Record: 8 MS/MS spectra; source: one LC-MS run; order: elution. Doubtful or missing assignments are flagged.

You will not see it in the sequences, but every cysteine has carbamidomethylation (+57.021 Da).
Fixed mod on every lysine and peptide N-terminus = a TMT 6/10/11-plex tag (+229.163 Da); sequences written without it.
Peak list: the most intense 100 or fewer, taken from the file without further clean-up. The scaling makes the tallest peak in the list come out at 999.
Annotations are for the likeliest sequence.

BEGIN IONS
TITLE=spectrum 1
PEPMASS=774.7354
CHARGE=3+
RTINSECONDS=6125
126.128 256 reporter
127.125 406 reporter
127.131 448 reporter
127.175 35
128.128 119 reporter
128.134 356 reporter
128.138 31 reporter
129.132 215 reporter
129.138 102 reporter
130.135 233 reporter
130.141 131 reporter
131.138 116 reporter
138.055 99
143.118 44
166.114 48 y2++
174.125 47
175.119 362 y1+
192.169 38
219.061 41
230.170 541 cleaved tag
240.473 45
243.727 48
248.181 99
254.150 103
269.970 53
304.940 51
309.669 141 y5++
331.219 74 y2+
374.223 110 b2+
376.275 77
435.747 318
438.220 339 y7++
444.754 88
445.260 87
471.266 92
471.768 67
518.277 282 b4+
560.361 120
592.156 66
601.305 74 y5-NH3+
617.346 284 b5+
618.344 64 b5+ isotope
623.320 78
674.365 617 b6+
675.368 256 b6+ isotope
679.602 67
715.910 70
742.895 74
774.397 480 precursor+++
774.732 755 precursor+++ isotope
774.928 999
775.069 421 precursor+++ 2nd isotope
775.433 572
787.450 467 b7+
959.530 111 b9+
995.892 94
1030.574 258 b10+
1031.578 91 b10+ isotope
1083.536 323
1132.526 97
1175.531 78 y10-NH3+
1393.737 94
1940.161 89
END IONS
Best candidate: GSSGVGLTAAVTTDQETGERR as its M+1 isotope [0.99]
Monoisotopic mass: 2320.1822 Da
Backbone bonds with an ion: 11 of 20
Protein's organism: Homo sapiens

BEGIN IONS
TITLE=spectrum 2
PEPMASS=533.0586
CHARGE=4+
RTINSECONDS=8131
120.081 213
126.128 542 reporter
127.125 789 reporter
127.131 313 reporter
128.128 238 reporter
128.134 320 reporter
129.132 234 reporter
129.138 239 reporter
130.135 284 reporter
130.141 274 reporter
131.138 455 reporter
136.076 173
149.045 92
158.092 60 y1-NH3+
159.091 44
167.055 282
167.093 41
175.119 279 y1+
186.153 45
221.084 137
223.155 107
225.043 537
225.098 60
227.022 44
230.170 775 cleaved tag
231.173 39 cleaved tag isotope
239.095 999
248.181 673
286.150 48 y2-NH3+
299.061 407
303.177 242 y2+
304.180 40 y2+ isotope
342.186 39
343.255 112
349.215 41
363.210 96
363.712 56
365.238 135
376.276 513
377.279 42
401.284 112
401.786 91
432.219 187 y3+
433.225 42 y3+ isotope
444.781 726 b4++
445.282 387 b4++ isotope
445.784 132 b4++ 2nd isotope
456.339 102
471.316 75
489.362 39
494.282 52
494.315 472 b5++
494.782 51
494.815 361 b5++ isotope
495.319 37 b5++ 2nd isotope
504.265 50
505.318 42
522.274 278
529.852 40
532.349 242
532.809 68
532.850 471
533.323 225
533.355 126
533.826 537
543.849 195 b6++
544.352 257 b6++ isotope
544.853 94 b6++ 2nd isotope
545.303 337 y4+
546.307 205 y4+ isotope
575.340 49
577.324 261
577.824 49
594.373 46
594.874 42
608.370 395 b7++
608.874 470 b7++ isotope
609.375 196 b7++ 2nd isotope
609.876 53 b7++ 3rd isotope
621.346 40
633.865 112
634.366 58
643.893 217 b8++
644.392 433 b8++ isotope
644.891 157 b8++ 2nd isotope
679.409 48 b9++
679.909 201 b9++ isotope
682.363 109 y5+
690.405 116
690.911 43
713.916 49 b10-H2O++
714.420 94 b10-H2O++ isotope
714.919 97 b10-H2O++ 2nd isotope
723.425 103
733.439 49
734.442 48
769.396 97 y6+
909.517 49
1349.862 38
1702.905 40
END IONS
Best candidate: SVKDVVEAASHIEQR as its M+3 isotope [0.99]
Monoisotopic mass: 2125.1897 Da
Backbone bonds with an ion: 11 of 14
Protein's organism: Homo sapiens

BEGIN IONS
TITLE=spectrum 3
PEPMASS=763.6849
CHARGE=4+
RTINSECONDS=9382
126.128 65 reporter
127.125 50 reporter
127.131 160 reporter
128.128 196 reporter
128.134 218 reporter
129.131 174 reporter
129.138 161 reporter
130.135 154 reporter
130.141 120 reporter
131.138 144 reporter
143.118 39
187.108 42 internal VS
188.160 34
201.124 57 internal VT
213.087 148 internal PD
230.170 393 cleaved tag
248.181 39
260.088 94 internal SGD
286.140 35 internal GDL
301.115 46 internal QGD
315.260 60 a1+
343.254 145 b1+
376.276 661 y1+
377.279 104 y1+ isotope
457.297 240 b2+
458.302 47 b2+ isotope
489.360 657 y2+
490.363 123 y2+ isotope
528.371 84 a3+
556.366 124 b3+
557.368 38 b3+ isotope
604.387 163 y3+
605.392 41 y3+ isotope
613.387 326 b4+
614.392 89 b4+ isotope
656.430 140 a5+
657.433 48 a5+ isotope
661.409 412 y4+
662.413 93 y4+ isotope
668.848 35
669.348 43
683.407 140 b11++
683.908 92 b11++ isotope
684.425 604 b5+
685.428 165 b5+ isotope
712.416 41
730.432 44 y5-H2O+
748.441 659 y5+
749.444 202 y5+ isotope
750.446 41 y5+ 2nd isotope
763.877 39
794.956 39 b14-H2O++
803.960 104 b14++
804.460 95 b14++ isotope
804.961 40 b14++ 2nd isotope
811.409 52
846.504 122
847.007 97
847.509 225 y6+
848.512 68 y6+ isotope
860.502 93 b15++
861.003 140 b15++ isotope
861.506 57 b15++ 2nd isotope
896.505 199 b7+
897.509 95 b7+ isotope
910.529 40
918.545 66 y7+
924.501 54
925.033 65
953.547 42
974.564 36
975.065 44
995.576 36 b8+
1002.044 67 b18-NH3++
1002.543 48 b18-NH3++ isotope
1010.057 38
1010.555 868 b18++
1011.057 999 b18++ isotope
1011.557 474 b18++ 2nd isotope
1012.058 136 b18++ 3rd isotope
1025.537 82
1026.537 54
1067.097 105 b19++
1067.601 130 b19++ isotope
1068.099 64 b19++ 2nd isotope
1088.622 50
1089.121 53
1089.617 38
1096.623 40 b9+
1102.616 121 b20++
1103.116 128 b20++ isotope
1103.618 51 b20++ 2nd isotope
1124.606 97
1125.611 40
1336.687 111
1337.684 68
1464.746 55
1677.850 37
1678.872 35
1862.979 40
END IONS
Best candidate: LNVGAPDVTLRGPSLQGDLAVSGDIK as its M+1 isotope [0.99]
Monoisotopic mass: 3049.7177 Da
Backbone bonds with an ion: 19 of 25
Protein's organism: Homo sapiens

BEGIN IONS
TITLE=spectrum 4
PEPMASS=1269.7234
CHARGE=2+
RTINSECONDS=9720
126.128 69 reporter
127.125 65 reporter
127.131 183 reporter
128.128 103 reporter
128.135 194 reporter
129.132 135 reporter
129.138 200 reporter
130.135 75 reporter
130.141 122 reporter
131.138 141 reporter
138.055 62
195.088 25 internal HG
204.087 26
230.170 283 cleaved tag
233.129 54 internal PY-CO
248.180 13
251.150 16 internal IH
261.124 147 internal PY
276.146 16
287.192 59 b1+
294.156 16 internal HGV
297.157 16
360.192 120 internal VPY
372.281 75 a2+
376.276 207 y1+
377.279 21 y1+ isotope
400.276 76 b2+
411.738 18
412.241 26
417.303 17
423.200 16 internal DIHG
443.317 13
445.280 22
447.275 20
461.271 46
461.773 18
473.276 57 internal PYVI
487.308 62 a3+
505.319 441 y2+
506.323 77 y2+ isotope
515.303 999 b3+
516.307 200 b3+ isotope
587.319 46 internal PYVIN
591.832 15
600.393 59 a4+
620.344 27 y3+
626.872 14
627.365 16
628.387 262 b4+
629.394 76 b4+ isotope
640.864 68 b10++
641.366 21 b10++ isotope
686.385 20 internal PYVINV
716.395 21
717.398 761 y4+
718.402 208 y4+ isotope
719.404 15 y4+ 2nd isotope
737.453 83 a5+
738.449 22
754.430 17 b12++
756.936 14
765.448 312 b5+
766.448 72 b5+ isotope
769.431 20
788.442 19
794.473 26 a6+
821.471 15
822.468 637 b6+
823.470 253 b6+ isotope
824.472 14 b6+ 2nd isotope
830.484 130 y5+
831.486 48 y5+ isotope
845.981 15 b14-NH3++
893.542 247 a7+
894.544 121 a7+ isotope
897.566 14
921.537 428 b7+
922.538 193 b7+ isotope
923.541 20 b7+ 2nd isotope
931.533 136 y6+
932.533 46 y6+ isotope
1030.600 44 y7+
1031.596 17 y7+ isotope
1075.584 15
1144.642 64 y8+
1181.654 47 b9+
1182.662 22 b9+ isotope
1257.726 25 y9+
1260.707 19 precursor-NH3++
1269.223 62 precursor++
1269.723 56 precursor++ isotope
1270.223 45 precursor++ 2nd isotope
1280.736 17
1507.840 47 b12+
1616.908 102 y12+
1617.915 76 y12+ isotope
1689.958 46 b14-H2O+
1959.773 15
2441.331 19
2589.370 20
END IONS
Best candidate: GIDIHGVPYVINVTLPDEK as its M+1 isotope [0.99]
Monoisotopic mass: 2536.4307 Da
Backbone bonds with an ion: 17 of 18
Protein's organism: Homo sapiens

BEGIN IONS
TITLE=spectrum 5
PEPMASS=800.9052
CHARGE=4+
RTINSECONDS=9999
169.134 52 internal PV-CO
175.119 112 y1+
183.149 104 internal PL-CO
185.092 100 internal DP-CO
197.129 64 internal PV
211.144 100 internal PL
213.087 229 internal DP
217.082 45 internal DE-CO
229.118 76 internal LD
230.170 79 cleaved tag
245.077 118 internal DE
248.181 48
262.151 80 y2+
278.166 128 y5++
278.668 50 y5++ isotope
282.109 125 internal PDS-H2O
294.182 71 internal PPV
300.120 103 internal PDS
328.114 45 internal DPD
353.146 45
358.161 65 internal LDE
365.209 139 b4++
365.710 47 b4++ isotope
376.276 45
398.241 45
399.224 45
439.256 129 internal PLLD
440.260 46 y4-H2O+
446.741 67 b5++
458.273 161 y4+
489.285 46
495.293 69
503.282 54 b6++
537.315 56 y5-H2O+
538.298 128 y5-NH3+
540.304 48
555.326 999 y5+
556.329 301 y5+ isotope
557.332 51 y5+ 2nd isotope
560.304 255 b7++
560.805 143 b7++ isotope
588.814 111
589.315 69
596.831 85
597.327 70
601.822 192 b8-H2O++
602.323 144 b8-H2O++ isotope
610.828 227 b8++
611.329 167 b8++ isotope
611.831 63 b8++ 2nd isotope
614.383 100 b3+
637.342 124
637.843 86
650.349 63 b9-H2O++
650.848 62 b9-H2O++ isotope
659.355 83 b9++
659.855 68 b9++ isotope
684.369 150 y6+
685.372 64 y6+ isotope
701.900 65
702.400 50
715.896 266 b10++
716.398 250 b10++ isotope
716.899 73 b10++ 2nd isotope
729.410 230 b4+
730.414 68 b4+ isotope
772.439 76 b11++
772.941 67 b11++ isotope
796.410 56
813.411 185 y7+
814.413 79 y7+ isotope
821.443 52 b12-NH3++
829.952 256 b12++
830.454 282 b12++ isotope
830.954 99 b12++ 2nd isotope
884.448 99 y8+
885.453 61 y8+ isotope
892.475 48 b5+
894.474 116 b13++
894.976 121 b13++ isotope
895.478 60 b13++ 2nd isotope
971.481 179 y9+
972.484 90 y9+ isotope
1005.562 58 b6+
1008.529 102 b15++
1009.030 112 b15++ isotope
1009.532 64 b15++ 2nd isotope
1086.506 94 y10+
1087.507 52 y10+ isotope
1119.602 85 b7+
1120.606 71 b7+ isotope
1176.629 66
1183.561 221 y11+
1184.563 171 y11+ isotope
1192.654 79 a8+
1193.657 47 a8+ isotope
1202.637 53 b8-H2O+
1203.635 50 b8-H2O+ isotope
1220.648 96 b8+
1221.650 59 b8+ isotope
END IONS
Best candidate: RLDDYLNTPLLDEIDPDSAEEPPVSR as its M+2 isotope [0.99]
Monoisotopic mass: 3197.5931 Da
Backbone bonds with an ion: 21 of 25
Protein's organism: Homo sapiens

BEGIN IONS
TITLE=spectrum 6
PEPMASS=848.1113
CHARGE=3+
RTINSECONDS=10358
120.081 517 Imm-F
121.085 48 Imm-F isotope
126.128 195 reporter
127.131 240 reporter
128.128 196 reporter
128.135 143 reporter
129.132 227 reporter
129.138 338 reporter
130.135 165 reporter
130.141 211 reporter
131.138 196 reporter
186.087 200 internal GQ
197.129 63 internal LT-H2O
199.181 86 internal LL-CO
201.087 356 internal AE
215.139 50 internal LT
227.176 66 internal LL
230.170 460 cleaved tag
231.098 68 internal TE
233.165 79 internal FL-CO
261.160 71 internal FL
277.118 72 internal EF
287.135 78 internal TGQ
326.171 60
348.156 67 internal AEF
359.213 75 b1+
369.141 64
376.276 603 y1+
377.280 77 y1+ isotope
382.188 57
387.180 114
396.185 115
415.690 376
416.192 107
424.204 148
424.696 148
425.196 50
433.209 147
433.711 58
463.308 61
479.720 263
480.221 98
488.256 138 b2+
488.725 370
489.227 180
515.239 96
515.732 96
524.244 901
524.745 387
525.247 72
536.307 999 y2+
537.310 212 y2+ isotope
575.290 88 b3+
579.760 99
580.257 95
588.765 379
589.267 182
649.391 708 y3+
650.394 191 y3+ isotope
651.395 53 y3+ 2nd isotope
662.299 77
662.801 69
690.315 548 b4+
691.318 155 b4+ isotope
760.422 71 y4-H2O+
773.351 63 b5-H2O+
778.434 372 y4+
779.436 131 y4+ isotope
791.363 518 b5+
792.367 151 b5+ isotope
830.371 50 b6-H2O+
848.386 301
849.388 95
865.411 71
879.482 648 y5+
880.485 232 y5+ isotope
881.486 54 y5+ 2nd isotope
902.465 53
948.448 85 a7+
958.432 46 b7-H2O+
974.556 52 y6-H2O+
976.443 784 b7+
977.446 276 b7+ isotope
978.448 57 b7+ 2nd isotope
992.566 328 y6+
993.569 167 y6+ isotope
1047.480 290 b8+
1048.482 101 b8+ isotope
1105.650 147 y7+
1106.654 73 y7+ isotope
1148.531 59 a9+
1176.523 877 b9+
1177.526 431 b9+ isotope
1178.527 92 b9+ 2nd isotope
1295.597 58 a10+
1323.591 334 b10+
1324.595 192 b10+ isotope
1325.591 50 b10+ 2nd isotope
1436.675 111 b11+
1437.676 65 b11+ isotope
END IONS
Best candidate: EESDTGQAEFLLLTELCK as its M+1 isotope [0.99]
Monoisotopic mass: 2540.3086 Da
Backbone bonds with an ion: 16 of 17
Protein's organism: Homo sapiens

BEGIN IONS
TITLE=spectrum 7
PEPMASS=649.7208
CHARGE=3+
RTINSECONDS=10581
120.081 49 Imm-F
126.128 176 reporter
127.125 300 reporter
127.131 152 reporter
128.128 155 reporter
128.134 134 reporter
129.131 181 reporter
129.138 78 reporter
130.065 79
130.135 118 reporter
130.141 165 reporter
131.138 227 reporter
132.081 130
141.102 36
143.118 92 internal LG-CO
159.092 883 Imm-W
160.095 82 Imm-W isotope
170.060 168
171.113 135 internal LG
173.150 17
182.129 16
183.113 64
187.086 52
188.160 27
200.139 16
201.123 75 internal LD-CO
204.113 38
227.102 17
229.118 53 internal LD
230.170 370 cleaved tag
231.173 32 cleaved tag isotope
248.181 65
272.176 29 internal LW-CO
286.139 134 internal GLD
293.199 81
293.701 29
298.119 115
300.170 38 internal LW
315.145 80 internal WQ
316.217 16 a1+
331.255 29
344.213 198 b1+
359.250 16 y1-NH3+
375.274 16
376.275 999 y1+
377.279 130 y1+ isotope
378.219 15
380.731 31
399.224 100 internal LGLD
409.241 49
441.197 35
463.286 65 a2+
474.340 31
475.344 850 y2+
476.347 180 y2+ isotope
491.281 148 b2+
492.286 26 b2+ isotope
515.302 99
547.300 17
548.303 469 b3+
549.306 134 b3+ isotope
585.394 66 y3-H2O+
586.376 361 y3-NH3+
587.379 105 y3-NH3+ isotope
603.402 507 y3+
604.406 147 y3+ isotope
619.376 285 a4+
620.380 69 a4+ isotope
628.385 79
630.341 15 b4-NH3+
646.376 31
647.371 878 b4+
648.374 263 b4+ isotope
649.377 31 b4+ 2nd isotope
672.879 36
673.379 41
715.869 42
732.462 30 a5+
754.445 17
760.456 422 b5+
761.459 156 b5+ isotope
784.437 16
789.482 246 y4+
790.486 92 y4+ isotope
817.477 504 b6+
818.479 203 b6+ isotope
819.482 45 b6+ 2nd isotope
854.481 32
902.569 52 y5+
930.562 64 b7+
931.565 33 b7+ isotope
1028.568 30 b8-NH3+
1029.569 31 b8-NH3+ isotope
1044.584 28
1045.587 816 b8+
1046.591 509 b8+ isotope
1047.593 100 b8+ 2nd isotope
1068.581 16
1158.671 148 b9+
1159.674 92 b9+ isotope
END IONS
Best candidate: NFGVLGLDLWQVK [0.99]
Monoisotopic mass: 1946.1395 Da
Backbone bonds with an ion: 12 of 12
Protein's organism: Homo sapiens

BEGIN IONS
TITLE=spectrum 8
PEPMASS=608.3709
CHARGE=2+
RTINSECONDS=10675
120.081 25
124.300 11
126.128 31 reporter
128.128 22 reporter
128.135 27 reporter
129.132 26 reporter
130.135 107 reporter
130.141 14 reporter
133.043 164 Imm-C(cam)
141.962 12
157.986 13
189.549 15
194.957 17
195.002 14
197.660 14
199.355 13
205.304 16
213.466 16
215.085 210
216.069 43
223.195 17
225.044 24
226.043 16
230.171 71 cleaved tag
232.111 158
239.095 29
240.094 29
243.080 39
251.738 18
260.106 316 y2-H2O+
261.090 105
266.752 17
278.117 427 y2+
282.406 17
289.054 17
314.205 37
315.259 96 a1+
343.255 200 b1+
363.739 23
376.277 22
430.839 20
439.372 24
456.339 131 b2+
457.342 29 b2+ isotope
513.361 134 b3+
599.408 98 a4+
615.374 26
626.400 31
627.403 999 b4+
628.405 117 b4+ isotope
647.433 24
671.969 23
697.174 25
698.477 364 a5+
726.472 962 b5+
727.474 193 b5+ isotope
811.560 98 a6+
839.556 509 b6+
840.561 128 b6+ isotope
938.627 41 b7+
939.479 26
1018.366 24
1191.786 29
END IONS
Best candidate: LLGNVLVCV [0.80] or LIGNVLVCV [0.15]

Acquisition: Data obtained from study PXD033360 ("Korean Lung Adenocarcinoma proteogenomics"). The sample was prepared from Homo sapiens. Experimental condition: material: lung tissue; clinical group: never-smoker lung adenocarcinoma without EGFR or ALK alteration; extract: tryptic peptides, high-pH reversed-phase fraction, global proteome; fraction: 3. Protease used: trypsin. Which instrument and fragmentation? Q Exactive and HCD.